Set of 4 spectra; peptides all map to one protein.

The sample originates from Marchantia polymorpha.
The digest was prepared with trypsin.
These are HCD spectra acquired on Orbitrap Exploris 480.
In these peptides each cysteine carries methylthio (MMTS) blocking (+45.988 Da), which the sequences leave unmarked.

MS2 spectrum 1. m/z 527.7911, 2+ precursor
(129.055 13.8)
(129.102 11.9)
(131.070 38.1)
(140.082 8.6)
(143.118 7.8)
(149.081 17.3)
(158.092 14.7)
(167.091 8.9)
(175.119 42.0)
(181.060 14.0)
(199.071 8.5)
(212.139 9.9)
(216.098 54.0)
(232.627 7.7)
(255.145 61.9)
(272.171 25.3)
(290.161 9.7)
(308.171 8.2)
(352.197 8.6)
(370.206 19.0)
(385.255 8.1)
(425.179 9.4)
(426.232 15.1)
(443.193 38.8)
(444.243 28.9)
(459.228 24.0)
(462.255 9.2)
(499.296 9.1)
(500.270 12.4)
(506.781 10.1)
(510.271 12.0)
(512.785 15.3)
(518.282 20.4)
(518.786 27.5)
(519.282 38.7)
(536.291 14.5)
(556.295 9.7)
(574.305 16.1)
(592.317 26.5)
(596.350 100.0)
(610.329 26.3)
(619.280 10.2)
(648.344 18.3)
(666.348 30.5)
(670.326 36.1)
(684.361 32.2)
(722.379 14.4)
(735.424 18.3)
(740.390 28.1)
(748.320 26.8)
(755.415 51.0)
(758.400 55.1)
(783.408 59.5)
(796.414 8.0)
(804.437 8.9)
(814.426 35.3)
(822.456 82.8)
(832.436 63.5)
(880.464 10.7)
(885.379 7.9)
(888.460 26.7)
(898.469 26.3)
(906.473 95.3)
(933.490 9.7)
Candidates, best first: {"SQSRPNLPR": "very high"}
Ions assigned:
158.092 y1-NH3
175.119 y1
199.071 b2-NH3
216.098 b2
255.145 y2-NH3
272.171 y2
385.255 y3
459.228 b4
499.296 y4
518.786 precursor-H2O 2+
519.282 precursor-NH3 2+
596.350 y5
670.326 b6
735.424 y6-NH3
755.415 a7
783.408 b7
822.456 y7-NH3
880.464 b8

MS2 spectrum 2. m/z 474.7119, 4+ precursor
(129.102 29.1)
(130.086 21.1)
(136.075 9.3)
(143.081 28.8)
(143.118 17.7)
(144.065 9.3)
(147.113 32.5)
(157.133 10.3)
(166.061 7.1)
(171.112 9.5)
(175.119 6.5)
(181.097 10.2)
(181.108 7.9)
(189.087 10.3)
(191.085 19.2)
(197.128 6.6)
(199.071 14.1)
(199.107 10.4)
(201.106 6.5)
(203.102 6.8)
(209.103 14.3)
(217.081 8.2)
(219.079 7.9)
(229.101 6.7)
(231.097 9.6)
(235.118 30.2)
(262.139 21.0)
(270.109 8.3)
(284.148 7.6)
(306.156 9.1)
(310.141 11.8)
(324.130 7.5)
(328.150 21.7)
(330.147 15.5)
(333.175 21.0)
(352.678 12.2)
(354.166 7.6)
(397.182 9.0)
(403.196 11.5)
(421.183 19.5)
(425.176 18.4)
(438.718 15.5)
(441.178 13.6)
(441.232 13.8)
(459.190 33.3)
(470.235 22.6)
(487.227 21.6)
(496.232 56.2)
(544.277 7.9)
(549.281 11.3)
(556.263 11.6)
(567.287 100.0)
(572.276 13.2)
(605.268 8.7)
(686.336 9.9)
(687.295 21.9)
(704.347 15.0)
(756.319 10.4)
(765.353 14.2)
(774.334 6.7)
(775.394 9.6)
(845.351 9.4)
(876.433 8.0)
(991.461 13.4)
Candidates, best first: {"MPTELDSMDTAHPHADK": "high"}
Ions assigned:
129.102 y1-H2O
130.086 y1-NH3
147.113 y1
171.112 int PT-CO
181.097 int PT-H2O
181.108 int AH-CO
189.087 int DT-CO
191.085 int SM-CO
199.071 int DT-H2O
199.107 int PT
201.106 a2
203.102 int TE-CO
209.103 int AH
217.081 int DT
219.079 int SM
229.101 b2
231.097 int TE
235.118 int HP
262.139 y2
284.148 y5 2+
306.156 int AHP
310.141 int PTE-H2O
324.130 int HAD
328.150 int PTE
330.147 b3
333.175 y3
352.678 y6 2+
421.183 int PHAD
425.176 int DTAH
438.718 y8 2+
441.178 b4-H2O
441.232 int PTEL
459.190 b4
470.235 y4
487.227 y9-H2O 2+
496.232 y9 2+
544.277 a5
549.281 y5-H2O
556.263 int PTELD
567.287 y5
572.276 b5
605.268 y11 2+
686.336 y6-H2O
687.295 b6
704.347 y6
756.319 b7-H2O
774.334 b7
876.433 y8
991.461 y9

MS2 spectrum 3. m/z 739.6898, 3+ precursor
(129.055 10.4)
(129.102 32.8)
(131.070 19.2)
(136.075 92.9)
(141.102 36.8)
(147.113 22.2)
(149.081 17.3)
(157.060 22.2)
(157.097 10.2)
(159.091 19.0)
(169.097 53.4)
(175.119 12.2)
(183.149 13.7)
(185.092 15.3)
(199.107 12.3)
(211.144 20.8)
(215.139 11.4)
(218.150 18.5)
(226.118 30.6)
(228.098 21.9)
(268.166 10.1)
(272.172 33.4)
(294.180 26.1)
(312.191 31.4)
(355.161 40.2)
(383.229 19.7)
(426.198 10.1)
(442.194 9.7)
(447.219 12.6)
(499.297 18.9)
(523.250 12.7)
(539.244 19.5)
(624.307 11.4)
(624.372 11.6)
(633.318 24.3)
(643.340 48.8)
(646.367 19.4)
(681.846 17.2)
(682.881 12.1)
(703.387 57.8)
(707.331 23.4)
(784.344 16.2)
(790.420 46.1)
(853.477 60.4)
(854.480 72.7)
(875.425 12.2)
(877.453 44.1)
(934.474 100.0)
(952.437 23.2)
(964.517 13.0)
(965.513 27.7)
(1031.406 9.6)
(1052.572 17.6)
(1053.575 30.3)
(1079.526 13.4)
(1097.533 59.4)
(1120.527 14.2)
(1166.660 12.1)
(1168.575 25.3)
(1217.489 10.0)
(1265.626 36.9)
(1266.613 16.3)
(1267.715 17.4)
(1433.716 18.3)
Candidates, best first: {"SSAPSPQEPAPAYGSSGFNLPR": "very high"}
Ions assigned:
136.075 imm Y
141.102 int AP-CO
157.060 b2-H2O
157.097 int PS-CO
169.097 int AP
175.119 y1
183.149 int LP-CO
185.092 int PS
211.144 int LP
226.118 int PQ
228.098 b3-H2O
272.172 y2
355.161 int PQE
426.198 int QEPA
442.194 int SPQE
499.297 y4
523.250 int PQEPA
539.244 int PSPQE
624.307 y12-H2O 2+
633.318 y12 2+
646.367 y5
703.387 y6
784.344 b8
790.420 y7
877.453 y8
934.474 y9
952.437 b10
1079.526 y10-H2O
1097.533 y10
1120.527 b12
1168.575 y11
1265.626 y12
1433.716 y14

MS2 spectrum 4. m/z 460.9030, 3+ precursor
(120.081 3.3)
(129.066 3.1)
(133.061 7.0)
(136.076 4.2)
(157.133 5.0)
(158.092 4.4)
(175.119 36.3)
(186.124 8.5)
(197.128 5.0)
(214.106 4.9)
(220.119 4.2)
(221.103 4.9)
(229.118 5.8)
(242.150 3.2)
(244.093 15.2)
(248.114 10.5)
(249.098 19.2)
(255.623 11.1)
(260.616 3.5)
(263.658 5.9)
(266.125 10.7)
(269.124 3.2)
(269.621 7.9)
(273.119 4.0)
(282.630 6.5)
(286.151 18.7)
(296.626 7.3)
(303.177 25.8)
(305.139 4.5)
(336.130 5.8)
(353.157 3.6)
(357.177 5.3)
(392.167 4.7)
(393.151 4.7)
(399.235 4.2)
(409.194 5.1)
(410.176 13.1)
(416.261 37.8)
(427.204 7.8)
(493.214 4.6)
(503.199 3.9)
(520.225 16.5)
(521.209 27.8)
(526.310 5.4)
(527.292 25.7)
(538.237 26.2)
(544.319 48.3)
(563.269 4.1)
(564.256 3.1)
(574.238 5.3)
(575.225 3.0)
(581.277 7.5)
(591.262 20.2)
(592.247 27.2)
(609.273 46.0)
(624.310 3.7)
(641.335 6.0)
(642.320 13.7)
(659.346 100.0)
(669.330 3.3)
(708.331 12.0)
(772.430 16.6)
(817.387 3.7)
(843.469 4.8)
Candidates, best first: {"QHSGQALDQLQR": "very high"}
Ions assigned:
158.092 y1-NH3
175.119 y1
229.118 int LD
242.150 int QL
244.093 int DQ
248.114 b2-H2O
249.098 b2-NH3
260.616 b5-H2O 2+
266.125 b2
269.621 b5 2+
273.119 int SGQ
286.151 y2-NH3
296.626 b6-NH3 2+
303.177 y2
305.139 b6 2+
336.130 b3-NH3
353.157 b3
357.177 int LDQ
392.167 b4-H2O
393.151 b4-NH3
399.235 y3-NH3
410.176 b4
416.261 y3
520.225 b5-H2O
521.209 b5-NH3
526.310 y4-H2O
527.292 y4-NH3
538.237 b5
544.319 y4
581.277 a6
591.262 b6-H2O
592.247 b6-NH3
609.273 b6
641.335 y5-H2O
642.320 y5-NH3
659.346 y5
772.430 y6
843.469 y7

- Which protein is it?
  Zinc-ribbon domain-containing protein (Mp_1g20340, A0AAF6AS88).

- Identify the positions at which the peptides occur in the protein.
  SSAPSPQEPAPAYGSSGFNLPR (223-244), QHSGQALDQLQR (319-330), SQSRPNLPR (509-517), MPTELDSMDTAHPHADK (534-550).

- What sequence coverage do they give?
  That is 60 of 1201 residues, so 5%.